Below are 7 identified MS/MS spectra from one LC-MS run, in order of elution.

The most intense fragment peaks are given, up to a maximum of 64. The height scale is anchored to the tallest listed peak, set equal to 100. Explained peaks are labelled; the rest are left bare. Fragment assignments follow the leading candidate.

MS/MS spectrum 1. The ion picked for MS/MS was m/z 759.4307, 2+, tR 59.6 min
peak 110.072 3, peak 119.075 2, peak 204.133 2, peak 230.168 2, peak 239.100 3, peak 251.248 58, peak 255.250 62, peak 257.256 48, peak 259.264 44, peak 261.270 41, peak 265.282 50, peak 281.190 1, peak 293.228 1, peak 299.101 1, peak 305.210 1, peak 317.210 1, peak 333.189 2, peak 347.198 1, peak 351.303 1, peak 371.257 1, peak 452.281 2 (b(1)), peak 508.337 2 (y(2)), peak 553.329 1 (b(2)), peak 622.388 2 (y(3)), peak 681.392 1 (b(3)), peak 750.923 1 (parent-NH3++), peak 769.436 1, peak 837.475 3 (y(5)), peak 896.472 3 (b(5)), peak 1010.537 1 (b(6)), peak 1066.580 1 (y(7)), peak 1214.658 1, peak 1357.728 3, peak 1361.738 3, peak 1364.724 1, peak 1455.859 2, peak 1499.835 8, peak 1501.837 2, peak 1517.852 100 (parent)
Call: [+304.2071]-FTQSQNGK[+304.2071], probability 0.90
PTMs: a TMTpro tag on the N-terminus and a TMTpro tag on K8
Share of listed intensity explained: 25%
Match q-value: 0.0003
Order not fixed by the main ion series: S4-Q5, G7-K8

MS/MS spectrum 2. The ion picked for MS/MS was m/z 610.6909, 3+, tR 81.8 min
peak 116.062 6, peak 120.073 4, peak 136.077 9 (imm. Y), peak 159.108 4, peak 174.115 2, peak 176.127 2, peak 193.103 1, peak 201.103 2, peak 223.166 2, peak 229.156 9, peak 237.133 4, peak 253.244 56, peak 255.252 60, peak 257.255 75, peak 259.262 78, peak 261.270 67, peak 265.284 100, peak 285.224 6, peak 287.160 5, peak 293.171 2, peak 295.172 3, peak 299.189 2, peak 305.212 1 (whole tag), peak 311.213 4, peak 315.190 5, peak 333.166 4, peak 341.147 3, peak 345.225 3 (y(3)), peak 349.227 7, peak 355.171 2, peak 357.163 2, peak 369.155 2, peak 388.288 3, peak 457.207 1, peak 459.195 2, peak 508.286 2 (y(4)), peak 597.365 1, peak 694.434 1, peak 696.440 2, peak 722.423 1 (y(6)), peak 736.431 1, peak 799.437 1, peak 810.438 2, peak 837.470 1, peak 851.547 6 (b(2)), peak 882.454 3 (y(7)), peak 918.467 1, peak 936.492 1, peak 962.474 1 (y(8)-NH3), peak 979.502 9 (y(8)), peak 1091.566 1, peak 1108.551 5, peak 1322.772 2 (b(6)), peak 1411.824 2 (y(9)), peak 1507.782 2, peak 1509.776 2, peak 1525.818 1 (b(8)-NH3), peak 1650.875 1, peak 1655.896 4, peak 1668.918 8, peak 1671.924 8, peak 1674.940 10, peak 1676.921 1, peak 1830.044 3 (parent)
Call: [+304.2071]-NK[+304.2071]PC[+57.0215]ITYGLR, probability 0.90
PTMs: a TMTpro tag on the N-terminus, a TMTpro tag on K2 and carbamidomethylation on C4
Share of listed intensity explained: 7%
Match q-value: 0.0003
Taxon: Cricetulus griseus
Order not fixed by the main ion series: I5-T6, G8-R10

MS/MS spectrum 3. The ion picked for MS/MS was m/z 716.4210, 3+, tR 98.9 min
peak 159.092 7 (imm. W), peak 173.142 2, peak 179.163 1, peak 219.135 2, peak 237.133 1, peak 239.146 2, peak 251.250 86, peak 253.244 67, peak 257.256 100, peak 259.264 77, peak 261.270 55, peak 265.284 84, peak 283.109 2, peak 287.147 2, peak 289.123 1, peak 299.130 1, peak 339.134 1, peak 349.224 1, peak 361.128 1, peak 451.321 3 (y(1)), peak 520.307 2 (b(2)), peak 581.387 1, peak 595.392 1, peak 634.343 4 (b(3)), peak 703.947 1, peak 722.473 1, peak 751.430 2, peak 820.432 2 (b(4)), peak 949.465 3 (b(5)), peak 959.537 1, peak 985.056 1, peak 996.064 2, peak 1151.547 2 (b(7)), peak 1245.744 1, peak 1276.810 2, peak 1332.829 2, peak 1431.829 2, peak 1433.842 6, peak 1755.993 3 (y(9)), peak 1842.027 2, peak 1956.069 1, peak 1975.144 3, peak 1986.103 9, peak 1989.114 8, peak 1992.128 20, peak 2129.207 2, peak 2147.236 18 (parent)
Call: [+304.2071]-SQNWEMAIK[+304.2071]K[+304.2071], probability 0.90
PTMs: a TMTpro tag on the N-terminus, a TMTpro tag on K9 and a TMTpro tag on K10
Share of listed intensity explained: 7%
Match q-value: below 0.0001
Order not fixed by the main ion series: M6-A7, I8-K9

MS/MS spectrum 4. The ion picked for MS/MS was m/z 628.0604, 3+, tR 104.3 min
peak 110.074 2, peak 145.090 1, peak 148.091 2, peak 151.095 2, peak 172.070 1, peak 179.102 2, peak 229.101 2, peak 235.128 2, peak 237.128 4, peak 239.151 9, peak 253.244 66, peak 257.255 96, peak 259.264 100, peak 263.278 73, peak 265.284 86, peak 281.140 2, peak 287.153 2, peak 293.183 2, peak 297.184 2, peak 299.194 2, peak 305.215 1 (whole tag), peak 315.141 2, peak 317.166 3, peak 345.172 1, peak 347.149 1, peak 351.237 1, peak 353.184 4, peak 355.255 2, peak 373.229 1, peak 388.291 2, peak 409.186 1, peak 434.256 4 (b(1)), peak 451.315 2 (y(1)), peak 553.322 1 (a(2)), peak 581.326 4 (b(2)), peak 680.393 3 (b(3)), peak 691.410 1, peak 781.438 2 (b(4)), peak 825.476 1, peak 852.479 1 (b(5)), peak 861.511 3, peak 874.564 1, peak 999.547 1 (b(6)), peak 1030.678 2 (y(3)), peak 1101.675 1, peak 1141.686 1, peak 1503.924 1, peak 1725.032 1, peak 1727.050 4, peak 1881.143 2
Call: [+304.2071]-EFVTAFK[+304.2071]K[+304.2071], probability 0.90
PTMs: a TMTpro tag on the N-terminus, a TMTpro tag on K7 and a TMTpro tag on K8
Share of listed intensity explained: 4%
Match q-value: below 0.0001
Order not fixed by the main ion series: none

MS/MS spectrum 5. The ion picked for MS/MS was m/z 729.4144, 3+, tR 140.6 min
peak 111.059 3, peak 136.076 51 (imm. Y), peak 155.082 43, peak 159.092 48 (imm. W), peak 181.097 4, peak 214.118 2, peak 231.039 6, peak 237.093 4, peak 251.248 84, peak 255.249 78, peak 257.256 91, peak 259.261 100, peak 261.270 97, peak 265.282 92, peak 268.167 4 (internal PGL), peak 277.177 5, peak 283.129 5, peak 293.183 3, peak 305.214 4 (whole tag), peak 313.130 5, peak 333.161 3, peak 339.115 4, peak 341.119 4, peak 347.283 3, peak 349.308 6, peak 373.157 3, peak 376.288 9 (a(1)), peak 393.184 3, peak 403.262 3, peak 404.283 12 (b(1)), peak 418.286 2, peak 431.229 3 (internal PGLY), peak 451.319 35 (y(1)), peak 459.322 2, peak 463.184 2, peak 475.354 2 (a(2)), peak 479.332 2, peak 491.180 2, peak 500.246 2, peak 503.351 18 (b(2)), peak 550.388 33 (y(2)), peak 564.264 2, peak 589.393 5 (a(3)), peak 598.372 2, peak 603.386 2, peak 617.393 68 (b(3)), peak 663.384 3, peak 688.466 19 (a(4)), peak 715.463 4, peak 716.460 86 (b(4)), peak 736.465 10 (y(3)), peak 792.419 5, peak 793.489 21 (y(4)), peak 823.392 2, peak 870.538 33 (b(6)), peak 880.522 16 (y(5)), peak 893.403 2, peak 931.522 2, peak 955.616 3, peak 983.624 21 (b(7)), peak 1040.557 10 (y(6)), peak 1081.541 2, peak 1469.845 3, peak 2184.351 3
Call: [+304.2071]-VVNVPGLYC[+57.0215]SGWVK[+304.2071], probability 0.99
PTMs: a TMTpro tag on the N-terminus, carbamidomethylation on C9 and a TMTpro tag on K14
Share of listed intensity explained: 42%
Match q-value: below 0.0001
Order not fixed by the main ion series: P5-G6

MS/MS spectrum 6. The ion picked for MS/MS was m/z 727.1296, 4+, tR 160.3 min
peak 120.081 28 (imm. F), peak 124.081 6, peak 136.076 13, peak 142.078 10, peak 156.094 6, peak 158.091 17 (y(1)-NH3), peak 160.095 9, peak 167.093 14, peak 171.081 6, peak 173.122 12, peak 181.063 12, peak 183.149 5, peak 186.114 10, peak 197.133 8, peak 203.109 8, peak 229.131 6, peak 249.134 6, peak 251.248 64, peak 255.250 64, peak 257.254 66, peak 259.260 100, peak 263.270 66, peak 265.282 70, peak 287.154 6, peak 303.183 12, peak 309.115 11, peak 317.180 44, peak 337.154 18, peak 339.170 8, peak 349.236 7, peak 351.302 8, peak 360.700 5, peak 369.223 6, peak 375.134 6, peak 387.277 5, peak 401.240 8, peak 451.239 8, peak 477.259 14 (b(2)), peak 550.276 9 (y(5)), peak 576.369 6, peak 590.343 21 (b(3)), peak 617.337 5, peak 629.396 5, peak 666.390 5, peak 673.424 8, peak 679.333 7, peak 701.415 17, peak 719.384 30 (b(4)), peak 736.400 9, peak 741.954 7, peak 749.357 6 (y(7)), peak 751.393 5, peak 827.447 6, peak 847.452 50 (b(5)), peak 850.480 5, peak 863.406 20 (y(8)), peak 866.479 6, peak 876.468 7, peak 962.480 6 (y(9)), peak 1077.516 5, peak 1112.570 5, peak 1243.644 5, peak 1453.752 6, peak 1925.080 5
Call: [+304.2071]-GDLEQLTSLLQNNVNVNAQNGFGR, probability 0.90
PTMs: a TMTpro tag on the N-terminus
Share of listed intensity explained: 19%
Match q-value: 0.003
Taxon: Cricetulus griseus
Order not fixed by the main ion series: G1-D2, L6-N15, A18-Q19, N20-R24

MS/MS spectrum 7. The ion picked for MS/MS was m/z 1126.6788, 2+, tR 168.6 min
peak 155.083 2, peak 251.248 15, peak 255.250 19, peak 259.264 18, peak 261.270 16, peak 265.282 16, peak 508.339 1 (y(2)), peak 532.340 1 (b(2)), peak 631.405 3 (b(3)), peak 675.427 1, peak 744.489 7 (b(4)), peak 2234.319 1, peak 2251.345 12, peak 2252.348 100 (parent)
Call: [+304.2071]-NLVLPGIGSFTIIDGK[+304.2071], probability 0.90
PTMs: a TMTpro tag on the N-terminus and a TMTpro tag on K16
Share of listed intensity explained: 53%
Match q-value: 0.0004
Order not fixed by the main ion series: N1-L2, P5-D14, G15-K16

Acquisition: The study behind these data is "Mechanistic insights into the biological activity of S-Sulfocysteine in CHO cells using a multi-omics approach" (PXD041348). Species: Cricetulus griseus. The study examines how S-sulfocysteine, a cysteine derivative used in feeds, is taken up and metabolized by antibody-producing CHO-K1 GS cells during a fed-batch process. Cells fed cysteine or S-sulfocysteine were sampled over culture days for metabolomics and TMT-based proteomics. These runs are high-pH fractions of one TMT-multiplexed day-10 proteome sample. Experimental condition: run type: fraction series; strain: CHO-K1 GS; material: cells; extract: tryptic peptides, high pH reversed-phase fraction; fraction: fraction 4. The proteins underwent trypsin digestion. Source instrument: timsTOF Pro.